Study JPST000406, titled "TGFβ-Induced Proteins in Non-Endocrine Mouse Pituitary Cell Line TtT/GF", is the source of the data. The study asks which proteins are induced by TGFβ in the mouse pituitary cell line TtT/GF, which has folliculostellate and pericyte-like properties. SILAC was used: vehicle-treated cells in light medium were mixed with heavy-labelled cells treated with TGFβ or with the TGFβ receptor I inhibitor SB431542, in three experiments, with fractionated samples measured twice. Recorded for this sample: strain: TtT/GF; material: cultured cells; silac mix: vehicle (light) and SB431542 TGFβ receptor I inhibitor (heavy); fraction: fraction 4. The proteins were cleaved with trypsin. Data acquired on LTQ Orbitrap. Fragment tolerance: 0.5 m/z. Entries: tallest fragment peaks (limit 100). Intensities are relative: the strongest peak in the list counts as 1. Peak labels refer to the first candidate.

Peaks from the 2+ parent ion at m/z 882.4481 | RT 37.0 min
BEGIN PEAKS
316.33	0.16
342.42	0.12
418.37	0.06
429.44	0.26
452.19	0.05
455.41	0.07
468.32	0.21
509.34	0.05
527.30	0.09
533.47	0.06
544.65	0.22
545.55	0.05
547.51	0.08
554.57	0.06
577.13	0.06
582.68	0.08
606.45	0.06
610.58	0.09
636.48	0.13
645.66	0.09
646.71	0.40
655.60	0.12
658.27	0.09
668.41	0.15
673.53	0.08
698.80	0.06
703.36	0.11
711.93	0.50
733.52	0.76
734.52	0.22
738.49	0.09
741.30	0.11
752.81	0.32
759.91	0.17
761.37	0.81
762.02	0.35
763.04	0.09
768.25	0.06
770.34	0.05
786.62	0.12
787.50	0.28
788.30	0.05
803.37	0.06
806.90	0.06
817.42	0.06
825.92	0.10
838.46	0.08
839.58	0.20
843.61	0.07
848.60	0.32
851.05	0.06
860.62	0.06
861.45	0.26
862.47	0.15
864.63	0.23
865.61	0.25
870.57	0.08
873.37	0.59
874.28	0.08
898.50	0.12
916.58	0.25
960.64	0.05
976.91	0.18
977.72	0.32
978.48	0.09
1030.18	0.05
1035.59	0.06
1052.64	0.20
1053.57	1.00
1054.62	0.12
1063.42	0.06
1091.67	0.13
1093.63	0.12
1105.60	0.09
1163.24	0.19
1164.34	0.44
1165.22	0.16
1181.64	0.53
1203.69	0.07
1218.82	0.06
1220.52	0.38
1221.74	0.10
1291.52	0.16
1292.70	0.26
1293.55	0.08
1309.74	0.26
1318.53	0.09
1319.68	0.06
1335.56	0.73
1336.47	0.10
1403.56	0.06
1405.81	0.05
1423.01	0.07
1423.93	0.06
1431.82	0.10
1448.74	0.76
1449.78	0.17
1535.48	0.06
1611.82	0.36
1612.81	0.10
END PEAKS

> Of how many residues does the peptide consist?
Residues: 14.

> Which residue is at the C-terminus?
Lysine [K].

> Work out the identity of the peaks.
316.33  y2
342.42  b3
429.44  y3
455.41  b4
527.30  y8^2+ or y4-NH3
668.41  b11^2+
673.53  y5
711.93  y11^2+
761.37  y12^2+
770.34  y6-NH3
787.50  y6
825.92  y13^2+
848.60  b7
873.37  precursor-H2O^2+
898.50  y7-H2O
916.58  y7
960.64  b8-NH3
977.72  b8
1035.59  y8-H2O
1053.57  y8
1054.62  y8 M+1
1091.67  b9
1181.64  y9
1203.69  b10-NH3
1220.52  b10
1292.70  y10-NH3
1293.55  y10-NH3 M+1
1309.74  y10
1335.56  b11
1336.47  b11 M+1
1405.81  y11-NH3
1431.82  b12-NH3
1448.74  b12
1449.78  b12 M+1
1611.82  b13
1612.81  b13 M+1

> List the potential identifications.
1. IEVLQQHENEDIYK[+6.0201]	99%

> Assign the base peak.
m/z 1053.57 is y8: the last 8 residues (HENEDIYK), charge 1+.

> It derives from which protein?
Importin subunit alpha-4 (Kpna3, O35344), residues 462 to 475.

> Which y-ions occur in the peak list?
y2, y3, y5, y6, y7, y8, y9, y10, y11, y12 and y13.